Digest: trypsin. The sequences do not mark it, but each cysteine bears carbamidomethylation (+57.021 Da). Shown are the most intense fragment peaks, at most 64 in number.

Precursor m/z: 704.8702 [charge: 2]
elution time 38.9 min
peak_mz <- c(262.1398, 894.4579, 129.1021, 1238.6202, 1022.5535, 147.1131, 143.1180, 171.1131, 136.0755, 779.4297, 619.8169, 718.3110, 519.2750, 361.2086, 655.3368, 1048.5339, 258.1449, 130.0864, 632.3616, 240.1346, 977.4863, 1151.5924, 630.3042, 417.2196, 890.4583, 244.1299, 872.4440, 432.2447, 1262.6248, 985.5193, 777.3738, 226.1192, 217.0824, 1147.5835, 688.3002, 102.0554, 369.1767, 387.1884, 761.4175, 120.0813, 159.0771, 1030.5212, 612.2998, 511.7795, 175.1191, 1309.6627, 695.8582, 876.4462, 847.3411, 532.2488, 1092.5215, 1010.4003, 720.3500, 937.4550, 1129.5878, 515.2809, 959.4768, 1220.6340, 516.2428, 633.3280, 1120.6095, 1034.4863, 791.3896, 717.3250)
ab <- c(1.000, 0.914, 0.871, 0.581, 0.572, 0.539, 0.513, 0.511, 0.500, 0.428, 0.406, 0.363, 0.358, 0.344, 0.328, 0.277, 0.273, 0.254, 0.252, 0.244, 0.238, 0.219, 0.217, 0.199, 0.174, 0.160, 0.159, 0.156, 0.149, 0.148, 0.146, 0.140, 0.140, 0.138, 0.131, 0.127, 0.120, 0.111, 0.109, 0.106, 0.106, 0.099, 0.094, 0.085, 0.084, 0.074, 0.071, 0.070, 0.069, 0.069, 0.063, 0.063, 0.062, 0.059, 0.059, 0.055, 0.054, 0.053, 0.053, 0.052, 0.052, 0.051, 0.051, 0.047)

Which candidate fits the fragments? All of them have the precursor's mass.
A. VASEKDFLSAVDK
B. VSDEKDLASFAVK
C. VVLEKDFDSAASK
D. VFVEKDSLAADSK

The peptide is VASEKDFLSAVDK (A). How many b and y ions match? 25 for A, 5 for B, 4 for C and 4 for D.

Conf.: 0.99
What each peak is:
- 147.1131: y1 +K
- 262.1398: y2 +D
- 361.2086: y3 +V
- 432.2447: y4 +A
- 519.2750: y5 +S
- 632.3616: y6 +L
- 779.4297: y7 +F
- 894.4579: y8 +D
- 1022.5535: y9 +K
- 511.7795: y9^2+
- 1151.5924: y10 +E
- 1238.6202: y11 +S
- 619.8169: y11^2+
- 1309.6627: y12 +A
- 655.3368: y12^2+
- 171.1131: b2 +VA
- 258.1449: b3 +S
- 387.1884: b4 +E
- 515.2809: b5 +K
- 630.3042: b6 +D
- 777.3738: b7 +F
- 890.4583: b8 +L
- 977.4863: b9 +S
- 1048.5339: b10 +A
- 1262.6248: b12 +VD
- 129.1021: y1-18
- 130.0864: y1-17
- 244.1299: y2-18
- 761.4175: y7-18
- 876.4462: y8-18
- 240.1346: b3-18
- 369.1767: b4-18
- 612.2998: b6-18
- 872.4440: b8-18
- 959.4768: b9-18
- 1030.5212: b10-18
- 1129.5878: b11-18
- 143.1180: a2
- 695.8582: precursor-18^2+
- 159.0771: internal AS
- 217.0824: internal SE
- 102.0554: E immonium
- 120.0813: F immonium